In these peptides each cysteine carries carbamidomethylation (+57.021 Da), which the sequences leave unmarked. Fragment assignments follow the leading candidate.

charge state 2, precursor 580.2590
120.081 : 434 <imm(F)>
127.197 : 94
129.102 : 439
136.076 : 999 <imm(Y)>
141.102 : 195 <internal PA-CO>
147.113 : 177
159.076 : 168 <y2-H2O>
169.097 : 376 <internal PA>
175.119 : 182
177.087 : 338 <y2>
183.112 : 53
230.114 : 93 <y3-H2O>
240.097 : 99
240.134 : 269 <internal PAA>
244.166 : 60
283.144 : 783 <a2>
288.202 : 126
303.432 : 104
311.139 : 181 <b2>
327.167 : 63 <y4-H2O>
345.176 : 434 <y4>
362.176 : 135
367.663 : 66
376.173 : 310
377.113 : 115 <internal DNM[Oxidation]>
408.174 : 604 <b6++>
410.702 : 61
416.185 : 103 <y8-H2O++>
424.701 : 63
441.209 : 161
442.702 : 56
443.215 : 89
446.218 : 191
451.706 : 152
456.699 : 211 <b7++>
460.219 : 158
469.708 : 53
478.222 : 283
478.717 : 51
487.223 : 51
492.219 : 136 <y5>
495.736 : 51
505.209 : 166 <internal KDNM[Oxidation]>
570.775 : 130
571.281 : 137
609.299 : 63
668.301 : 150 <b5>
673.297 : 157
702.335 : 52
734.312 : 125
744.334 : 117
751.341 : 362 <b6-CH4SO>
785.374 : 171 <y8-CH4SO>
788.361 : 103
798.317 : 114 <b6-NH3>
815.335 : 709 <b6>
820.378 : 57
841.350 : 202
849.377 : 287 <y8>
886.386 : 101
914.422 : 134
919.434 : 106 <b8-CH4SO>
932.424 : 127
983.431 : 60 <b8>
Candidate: YFKDNM[Oxidation]PAAS [0.99]
Modified residues: oxidation on M6
Elemental formula: C51H74N12O17S
Calculated mass: 1158.5016 Da
Share of listed intensity explained: 62%
Backbone bonds with an ion: 5 of 9
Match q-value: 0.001
Cleavage: one end was not made by the enzyme

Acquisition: Protease used: trypsin. Which fragmentation method? HCD.